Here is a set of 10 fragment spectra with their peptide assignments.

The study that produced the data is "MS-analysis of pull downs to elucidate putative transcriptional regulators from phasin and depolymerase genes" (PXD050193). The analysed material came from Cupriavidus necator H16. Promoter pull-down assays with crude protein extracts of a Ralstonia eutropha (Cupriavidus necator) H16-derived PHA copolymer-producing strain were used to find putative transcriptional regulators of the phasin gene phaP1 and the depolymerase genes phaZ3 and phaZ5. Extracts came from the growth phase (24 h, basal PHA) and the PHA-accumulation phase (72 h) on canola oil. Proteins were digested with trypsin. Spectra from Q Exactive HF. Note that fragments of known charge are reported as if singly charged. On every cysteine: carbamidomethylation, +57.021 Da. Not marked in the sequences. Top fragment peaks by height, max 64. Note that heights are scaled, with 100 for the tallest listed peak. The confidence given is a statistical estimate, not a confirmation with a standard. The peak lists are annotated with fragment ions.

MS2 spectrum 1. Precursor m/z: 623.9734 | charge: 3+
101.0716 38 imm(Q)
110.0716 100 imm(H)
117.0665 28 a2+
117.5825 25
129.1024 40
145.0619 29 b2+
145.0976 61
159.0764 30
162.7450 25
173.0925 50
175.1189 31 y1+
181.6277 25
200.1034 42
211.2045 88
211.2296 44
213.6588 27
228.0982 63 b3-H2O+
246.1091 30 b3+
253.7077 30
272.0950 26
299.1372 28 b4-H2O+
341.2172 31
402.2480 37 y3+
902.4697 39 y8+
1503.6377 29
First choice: SGTAEQVGTHSAVQDVQR
Confidence in the match: highly likely
Intensity explained: 42%

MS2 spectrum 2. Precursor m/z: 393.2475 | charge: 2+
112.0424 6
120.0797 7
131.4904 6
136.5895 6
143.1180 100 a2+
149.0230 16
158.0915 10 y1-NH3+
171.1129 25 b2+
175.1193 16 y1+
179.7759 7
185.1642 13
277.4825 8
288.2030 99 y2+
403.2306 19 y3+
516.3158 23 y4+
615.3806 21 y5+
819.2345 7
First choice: GLVLDLR
Confidence in the match: almost certain
Intensity explained: 81%

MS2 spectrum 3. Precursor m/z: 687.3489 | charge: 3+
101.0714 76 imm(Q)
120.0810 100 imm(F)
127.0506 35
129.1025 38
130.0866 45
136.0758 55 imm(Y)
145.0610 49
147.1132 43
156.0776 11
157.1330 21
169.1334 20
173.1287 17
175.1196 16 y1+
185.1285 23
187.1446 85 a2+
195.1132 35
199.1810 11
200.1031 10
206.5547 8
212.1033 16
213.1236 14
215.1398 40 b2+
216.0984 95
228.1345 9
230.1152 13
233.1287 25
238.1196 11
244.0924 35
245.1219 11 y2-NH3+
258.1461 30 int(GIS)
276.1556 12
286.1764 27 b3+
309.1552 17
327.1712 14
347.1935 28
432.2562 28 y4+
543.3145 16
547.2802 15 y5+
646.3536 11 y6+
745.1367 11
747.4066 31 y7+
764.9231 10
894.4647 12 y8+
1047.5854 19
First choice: TIALTQYDPYFTVDGISR
Confidence in the match: highly likely
Intensity explained: 43%

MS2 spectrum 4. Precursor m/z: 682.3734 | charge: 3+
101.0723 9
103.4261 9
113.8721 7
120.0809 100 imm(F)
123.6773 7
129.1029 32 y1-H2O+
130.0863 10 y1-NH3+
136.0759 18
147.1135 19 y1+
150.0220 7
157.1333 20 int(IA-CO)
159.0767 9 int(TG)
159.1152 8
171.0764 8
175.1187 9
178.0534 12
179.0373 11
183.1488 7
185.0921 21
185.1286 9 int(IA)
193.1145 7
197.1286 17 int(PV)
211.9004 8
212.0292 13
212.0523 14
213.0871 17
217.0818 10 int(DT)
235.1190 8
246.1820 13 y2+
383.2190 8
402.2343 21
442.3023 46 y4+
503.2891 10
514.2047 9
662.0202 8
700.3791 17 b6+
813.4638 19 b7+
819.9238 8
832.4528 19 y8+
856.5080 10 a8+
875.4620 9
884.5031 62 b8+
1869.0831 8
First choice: IGERPFIAIDTGGFEPVVK
Confidence in the match: highly likely
Intensity explained: 60%

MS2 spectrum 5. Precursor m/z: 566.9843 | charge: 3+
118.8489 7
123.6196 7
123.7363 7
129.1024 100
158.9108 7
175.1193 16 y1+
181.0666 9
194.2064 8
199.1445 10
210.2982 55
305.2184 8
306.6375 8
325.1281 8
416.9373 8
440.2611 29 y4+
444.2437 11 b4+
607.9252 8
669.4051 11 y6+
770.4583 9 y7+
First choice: TDKVESVGLTTKPPAR
Confidence in the match: highly likely
Intensity explained: 23%

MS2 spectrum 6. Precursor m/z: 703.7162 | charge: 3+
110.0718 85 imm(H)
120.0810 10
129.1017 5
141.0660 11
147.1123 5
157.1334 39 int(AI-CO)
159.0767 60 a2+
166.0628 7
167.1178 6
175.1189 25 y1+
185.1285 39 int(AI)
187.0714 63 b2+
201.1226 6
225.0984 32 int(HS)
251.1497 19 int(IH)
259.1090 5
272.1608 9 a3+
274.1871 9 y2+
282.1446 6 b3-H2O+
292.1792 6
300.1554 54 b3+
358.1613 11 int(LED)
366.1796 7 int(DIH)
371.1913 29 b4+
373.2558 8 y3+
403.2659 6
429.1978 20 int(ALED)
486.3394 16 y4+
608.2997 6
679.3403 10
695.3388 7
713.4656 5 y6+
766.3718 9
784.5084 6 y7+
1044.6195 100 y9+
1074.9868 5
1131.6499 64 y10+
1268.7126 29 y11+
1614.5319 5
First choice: DAIALEDIHSPYANIIVVR
Confidence in the match: almost certain
Intensity explained: 87%

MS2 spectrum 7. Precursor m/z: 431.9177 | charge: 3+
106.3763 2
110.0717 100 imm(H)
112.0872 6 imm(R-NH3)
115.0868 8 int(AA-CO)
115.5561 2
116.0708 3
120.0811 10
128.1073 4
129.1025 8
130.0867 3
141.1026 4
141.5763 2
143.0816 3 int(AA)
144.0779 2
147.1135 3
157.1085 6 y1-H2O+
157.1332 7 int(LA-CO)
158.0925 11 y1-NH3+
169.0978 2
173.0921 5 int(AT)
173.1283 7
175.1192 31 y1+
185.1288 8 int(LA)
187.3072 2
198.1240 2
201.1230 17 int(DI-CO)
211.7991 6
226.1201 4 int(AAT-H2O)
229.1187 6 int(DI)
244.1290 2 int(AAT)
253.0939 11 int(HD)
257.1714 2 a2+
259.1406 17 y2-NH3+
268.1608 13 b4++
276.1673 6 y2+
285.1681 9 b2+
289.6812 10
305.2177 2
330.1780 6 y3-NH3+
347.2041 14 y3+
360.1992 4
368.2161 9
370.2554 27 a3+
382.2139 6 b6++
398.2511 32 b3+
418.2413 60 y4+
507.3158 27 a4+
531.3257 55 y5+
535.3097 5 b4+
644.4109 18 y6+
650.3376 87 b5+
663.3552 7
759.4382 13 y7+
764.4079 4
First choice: RQLHDILAATR
Confidence in the match: almost certain
Intensity explained: 86%

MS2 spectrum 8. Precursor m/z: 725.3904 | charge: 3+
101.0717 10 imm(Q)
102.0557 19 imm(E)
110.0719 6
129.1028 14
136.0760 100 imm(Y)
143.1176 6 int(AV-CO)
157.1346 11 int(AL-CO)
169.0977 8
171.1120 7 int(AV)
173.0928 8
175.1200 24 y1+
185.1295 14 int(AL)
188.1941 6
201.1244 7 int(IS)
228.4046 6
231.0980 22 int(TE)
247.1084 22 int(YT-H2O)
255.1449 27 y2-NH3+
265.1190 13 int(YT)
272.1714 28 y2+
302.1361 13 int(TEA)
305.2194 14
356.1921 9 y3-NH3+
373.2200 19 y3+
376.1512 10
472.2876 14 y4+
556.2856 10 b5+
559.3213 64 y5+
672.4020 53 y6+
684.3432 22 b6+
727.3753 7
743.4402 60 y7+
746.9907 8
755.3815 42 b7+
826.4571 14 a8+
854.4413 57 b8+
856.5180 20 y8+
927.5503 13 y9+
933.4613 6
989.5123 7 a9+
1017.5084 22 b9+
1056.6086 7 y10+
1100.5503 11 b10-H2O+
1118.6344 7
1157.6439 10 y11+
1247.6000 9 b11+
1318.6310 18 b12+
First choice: RGDQVQAVYTEALAISVTPR
Confidence in the match: almost certain
Intensity explained: 89%

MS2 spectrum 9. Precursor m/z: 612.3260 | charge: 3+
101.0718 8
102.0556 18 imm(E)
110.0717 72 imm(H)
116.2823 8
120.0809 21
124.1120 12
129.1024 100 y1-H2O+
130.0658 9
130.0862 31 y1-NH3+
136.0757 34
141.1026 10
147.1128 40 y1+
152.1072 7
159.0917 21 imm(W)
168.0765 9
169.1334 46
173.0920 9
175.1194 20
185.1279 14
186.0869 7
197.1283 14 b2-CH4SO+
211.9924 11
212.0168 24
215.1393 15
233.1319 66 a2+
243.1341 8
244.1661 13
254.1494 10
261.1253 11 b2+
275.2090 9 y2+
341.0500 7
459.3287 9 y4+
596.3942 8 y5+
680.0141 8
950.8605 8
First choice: M(ox)IELDHNALWHALKK
Confidence in the match: highly likely
Intensity explained: 56%

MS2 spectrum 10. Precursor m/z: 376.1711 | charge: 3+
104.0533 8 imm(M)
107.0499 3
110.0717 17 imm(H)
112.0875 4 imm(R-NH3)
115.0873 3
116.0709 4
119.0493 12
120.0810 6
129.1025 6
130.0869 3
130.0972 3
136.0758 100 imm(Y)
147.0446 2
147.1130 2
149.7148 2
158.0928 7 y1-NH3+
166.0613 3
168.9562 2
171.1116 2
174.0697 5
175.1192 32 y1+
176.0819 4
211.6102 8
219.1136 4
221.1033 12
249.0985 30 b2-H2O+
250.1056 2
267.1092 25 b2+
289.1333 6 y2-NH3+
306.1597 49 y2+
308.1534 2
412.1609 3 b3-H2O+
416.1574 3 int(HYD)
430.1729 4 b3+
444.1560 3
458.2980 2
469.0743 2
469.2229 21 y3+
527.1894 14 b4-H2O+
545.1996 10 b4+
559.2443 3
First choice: EHYDLYMR
Confidence in the match: almost certain
Intensity explained: 77%